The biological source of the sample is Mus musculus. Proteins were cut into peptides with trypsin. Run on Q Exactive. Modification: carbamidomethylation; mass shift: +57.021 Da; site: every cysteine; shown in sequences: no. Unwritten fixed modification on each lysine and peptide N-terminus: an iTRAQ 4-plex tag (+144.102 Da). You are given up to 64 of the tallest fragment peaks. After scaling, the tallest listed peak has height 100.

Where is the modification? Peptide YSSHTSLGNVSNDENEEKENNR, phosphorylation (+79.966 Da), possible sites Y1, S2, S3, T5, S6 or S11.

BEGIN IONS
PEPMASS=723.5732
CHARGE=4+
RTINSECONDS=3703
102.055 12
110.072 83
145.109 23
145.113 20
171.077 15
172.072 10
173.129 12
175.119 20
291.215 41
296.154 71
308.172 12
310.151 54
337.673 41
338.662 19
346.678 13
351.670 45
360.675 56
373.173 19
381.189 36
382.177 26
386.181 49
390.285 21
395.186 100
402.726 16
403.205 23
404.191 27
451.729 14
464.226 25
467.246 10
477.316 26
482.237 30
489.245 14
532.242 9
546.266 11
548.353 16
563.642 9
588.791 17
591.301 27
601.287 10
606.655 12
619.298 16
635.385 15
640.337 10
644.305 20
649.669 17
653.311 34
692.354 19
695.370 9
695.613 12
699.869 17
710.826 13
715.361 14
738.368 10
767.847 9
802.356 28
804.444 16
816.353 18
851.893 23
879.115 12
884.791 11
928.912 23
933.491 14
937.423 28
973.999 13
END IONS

The position is S11, as in YSSHTSLGNVS(ph)NDENEEKENNR. S11 accounts for b6(2+) at 404.191, b8(2+) at 489.245 and b9(2+) at 546.266, which S6 cannot do. Evidence: b5(2+) at 360.675, b6(2+) at 404.191 and b8(2+) at 489.245. Fits S11. Does not fit T5. Fits S11, not S3: b4(2+) at 310.151, b5(2+) at 360.675 and b3 at 482.237.

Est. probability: 0.99
Peak identities:
* 102.06 = E immonium
* 110.07 = H immonium
* 145.11 = whole tag
* 172.07 = int(GN)
* 175.12 = y1
* 308.17 = b1
* 310.15 = b4(2+)
* 351.67 = b5-H2O(2+)
* 360.68 = b5(2+)
* 386.18 = y3-NH3
* 395.19 = b6-H2O(2+)
* 402.73 = y5(2+)
* 403.21 = y3
* 404.19 = b6(2+)
* 451.73 = b7-H2O(2+)
* 464.23 = b3-H2O
* 467.25 = y6(2+)
* 482.24 = b3
* 489.25 = b8(2+)
* 546.27 = b9(2+)
* 588.79 = y8(2+)
* 591.30 = a4
* 601.29 = b4-H2O
* 619.30 = b4
* 644.31 = y9-H2O(2+)
* 653.31 = y9(2+)
* 710.83 = y10(2+)
* 767.85 = y11(2+)
* 802.36 = y12-H3PO4(2+)
* 804.44 = y5
* 851.89 = y13-H3PO4(2+)
* 933.49 = y6
* 937.42 = y15-H3PO4(2+)